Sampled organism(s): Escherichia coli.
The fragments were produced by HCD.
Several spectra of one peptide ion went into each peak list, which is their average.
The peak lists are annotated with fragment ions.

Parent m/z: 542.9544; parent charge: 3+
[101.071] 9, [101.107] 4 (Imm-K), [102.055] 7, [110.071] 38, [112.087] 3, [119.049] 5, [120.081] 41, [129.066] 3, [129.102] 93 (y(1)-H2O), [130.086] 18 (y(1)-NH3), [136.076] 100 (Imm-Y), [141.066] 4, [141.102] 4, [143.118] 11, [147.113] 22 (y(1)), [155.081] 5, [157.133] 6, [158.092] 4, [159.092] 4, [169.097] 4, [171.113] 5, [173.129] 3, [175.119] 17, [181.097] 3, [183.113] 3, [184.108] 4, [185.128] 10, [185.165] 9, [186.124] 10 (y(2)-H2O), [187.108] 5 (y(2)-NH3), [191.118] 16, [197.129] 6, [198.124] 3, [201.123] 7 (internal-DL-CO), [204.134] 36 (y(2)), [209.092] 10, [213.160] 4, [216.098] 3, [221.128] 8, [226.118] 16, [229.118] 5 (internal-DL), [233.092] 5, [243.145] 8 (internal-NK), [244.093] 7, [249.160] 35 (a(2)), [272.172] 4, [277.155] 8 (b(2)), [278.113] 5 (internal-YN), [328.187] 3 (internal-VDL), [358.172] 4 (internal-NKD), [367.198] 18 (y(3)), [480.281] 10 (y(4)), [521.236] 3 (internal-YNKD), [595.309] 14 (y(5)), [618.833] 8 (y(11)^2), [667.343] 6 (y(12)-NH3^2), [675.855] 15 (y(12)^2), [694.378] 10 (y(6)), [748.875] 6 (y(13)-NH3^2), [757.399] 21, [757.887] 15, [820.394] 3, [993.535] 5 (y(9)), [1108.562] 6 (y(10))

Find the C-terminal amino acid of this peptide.
Lysine (K)

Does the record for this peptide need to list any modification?
No reportable modification.

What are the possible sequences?
IYNKDGNKVDLYGK
ID confidence: 0.99
Lower-ranked matches: -